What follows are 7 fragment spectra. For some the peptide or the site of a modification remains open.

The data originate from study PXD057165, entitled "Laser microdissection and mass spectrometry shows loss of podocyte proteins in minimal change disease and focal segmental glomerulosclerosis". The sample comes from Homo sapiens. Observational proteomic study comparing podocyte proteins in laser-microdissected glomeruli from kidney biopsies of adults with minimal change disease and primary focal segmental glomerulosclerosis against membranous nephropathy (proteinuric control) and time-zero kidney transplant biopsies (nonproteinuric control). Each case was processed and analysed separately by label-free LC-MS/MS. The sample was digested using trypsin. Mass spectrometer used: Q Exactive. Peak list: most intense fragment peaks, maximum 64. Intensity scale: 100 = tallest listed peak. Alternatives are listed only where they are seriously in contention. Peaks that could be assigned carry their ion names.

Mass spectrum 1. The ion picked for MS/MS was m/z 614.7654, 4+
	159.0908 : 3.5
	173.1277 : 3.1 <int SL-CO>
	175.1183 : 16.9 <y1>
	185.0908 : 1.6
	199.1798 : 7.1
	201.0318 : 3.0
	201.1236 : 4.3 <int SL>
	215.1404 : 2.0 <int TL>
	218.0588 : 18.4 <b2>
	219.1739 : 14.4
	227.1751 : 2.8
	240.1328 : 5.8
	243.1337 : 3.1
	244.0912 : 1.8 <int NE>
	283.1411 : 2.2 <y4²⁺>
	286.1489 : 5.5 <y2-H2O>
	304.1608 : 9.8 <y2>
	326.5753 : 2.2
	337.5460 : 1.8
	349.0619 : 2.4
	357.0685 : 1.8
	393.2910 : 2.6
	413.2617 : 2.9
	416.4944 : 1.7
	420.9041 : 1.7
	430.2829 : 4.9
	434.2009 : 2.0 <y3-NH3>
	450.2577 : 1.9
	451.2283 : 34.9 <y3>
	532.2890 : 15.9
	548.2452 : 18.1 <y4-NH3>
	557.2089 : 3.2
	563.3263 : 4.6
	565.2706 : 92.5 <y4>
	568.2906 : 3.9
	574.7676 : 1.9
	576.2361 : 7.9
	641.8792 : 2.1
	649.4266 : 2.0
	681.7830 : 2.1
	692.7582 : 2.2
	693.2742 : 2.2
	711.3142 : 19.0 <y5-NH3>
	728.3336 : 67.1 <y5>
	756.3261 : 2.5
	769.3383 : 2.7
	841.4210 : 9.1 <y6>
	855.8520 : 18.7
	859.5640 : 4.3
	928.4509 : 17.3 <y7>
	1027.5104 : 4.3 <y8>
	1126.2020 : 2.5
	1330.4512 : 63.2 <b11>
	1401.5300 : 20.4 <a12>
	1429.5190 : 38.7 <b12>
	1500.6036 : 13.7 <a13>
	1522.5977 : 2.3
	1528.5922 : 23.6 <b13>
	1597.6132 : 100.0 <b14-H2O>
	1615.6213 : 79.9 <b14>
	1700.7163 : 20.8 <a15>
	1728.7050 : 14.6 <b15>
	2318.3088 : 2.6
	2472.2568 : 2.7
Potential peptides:
1. GC(cam)IEMDTLNEEVVSLYNFER, carrying a calcium ion in place of two protons (+37.947 Da) at an undetermined site (90%)
Species: Homo sapiens

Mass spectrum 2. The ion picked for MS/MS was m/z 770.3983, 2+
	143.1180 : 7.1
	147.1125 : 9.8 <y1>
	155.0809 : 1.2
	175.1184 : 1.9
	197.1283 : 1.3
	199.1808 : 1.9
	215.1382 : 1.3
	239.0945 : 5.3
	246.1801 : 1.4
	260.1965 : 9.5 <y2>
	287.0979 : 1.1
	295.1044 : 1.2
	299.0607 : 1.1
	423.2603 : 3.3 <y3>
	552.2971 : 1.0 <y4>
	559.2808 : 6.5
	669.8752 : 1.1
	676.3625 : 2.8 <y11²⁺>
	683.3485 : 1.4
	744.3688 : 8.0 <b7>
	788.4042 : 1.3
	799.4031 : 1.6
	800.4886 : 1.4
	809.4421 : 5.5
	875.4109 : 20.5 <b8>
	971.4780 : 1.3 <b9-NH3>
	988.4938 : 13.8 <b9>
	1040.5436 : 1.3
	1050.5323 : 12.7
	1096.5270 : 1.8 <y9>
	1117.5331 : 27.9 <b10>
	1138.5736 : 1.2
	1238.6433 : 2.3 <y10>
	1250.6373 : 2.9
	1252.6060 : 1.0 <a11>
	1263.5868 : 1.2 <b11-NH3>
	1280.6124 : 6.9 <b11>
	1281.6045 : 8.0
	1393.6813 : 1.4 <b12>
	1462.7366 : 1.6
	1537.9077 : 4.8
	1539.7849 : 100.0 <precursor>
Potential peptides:
1. GMLK(me)DNAMLEYLK (90%)
Modifications: methylation on K4 | Share of listed intensity explained: 74% | Bond coverage: 9 of 12 | Species: Homo sapiens

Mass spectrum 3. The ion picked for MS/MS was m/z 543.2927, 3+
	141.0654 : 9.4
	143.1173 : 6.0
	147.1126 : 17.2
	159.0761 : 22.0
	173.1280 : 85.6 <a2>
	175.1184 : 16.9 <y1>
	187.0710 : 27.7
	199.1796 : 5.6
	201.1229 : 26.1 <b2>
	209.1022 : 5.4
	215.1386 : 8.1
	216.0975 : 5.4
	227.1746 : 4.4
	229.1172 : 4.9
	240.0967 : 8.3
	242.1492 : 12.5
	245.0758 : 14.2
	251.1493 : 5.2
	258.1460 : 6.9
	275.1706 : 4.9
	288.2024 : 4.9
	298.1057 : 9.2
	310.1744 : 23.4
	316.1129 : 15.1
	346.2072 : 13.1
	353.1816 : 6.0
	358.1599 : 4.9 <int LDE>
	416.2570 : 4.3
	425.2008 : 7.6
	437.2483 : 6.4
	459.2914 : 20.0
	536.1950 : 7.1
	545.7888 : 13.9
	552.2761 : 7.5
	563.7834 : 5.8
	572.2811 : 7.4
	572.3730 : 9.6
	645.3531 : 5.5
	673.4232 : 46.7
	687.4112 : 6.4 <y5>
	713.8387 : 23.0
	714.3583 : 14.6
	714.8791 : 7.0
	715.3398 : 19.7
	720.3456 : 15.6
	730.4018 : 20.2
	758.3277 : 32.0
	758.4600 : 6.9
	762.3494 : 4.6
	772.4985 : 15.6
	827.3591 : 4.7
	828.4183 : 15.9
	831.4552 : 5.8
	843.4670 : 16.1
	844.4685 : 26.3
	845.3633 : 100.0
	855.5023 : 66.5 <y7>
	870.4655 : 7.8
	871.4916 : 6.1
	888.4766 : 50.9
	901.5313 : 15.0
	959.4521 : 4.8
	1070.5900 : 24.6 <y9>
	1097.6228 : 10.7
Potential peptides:
1. SLDEISQPAQELK(me)R (30%)
2. SLDEISQPAQE(me)LKR (10%)

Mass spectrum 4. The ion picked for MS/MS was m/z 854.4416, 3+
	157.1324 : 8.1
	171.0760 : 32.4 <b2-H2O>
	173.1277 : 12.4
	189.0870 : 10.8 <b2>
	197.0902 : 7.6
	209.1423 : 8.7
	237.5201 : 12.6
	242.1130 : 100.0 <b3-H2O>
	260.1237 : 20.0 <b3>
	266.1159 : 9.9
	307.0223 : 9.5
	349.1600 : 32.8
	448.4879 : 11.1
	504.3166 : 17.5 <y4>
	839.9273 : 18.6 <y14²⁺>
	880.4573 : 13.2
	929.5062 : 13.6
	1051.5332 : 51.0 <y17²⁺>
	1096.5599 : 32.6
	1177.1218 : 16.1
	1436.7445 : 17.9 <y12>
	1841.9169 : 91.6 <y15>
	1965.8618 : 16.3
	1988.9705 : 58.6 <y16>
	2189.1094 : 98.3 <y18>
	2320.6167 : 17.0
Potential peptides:
1. STAISLFYELSENDLNFIK(me)QSK (35%)

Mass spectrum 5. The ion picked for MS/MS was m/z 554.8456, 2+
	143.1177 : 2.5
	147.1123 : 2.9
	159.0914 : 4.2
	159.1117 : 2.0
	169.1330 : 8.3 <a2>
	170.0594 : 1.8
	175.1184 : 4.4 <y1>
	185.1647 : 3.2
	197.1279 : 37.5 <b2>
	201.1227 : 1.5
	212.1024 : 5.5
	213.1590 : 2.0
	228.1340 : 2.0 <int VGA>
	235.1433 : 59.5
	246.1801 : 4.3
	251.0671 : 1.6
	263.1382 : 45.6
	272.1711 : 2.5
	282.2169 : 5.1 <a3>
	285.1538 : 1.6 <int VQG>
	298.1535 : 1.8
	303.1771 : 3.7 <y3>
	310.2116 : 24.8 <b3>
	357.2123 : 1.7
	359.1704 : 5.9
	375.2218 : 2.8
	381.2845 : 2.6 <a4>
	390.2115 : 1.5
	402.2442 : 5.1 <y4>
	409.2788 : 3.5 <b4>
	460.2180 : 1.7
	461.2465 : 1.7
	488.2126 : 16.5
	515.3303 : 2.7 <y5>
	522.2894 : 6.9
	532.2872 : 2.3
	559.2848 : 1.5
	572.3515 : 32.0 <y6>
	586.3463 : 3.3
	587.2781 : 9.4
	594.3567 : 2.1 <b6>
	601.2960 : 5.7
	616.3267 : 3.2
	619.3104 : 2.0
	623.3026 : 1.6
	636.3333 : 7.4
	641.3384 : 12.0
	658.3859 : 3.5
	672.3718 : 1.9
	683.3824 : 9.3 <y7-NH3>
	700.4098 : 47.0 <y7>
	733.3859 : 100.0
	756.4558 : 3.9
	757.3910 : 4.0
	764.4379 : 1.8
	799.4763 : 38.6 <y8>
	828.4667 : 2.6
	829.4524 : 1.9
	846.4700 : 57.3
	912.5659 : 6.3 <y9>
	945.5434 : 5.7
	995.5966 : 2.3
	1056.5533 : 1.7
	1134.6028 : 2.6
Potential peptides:
1. (+26)-LGIVQGIVGAR (65%)

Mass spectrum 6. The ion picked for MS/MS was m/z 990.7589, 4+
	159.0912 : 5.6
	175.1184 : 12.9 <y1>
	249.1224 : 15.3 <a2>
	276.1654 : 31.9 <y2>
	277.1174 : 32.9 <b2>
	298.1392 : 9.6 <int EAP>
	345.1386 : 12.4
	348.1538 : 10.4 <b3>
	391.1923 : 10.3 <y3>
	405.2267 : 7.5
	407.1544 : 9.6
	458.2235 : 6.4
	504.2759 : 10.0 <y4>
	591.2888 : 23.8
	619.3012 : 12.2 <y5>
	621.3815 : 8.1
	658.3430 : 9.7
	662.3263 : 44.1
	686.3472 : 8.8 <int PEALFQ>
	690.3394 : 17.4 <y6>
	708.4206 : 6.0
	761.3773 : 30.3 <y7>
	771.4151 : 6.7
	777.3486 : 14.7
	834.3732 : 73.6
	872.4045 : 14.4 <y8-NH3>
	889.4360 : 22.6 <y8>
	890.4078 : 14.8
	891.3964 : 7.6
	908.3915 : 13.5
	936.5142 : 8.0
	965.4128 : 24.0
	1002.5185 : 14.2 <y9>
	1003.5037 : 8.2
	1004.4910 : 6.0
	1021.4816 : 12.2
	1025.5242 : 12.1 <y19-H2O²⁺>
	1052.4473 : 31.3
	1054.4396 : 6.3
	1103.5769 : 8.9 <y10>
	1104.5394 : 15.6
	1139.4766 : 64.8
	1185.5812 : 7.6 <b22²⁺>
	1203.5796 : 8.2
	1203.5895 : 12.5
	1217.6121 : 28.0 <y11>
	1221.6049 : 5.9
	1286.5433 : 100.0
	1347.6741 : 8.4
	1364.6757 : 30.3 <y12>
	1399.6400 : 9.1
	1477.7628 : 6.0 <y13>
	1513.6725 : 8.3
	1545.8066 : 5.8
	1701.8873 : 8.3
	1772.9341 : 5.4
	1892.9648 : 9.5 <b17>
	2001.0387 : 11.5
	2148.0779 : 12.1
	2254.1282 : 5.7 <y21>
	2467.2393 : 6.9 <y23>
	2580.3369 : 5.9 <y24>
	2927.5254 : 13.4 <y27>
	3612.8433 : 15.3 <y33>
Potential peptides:
1. FEAPEALFQPHLINVEGVGVAELLFNTIQAADIDTR, carrying a sodium ion in place of a proton (+21.982 Da) at an undetermined site (90%)
Species: Homo sapiens

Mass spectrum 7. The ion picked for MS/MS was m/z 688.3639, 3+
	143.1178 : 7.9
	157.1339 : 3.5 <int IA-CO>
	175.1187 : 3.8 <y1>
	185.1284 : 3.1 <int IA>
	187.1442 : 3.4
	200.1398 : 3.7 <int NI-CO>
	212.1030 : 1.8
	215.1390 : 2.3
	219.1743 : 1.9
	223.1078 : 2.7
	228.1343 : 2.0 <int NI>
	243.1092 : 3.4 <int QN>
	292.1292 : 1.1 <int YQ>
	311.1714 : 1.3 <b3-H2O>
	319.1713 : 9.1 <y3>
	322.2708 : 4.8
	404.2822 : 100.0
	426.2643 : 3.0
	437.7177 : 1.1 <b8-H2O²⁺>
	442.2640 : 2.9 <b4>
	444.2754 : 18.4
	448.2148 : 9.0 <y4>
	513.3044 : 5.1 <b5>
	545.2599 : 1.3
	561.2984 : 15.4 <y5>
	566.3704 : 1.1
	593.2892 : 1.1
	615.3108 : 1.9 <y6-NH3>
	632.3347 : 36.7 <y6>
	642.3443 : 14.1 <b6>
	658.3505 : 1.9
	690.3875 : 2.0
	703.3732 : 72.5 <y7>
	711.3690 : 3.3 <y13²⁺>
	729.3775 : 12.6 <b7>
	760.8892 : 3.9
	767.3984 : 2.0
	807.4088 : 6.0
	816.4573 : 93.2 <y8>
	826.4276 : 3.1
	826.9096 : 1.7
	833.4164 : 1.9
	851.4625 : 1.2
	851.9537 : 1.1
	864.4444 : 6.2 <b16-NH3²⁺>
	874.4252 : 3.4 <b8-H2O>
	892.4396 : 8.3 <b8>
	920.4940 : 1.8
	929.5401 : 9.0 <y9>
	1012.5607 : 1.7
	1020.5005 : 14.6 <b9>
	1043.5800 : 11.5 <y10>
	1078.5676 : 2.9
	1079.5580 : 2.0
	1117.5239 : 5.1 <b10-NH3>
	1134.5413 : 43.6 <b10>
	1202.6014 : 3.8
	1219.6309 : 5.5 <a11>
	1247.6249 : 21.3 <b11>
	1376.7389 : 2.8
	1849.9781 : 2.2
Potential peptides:
1. GEK(me)IAESYQNILAAIEGSR (70%)
2. GE(me)KIAESYQNILAAIEGSR (20%)
Species: Homo sapiens